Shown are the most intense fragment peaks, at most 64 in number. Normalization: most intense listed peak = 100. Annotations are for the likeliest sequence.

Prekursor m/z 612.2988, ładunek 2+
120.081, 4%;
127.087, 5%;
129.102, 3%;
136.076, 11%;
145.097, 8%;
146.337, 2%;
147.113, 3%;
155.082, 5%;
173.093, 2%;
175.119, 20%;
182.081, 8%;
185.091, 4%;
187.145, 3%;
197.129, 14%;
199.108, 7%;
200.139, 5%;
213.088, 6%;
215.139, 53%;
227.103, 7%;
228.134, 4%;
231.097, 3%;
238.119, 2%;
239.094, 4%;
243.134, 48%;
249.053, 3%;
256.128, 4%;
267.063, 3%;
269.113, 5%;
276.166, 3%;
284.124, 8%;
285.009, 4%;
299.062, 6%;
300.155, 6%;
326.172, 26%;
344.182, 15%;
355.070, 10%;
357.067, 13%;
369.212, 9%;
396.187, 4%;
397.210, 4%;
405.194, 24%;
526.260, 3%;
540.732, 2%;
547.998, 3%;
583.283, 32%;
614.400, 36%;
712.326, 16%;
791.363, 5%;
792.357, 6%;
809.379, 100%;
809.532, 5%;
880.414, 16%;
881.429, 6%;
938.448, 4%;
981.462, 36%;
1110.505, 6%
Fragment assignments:
175.12 y1 +R
276.17 y2 +T
526.26 y4 +SY
583.28 y5 +G
712.33 y6 +E
809.38 y7 +P
405.19 y7^2
880.41 y8 +A
981.46 y9 +T
1110.51 y10 +E
243.13 b2 +LE
344.18 b3 +T
791.36 y7-18
792.36 y7-17
396.19 y7-18^2
326.17 b3-18
397.21 b4-18
215.14 a2
145.10 int(TA-28)
155.08 int(TA-18)
173.09 int(TA)
199.11 int(PE-28)
213.09 int(ET-18)
227.10 int(PE)
231.10 int(ET)
284.12 int(PEG)
136.08 imm(Y)
Hits:
1) LETAPEGSYTR - near certain
Modified residues: none
Monoisotopic mass: 1222.5830 Da
Precursor mass error: +0.1 ppm
Intensity explained: 73%
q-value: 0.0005
Source protein: Histidine biosynthesis trifunctional protein (PTSG_05145, F2UAM5)
Protein positions: 308-318

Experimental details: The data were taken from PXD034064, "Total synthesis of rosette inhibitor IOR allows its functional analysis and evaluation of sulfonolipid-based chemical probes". The sample was digested using trypsin.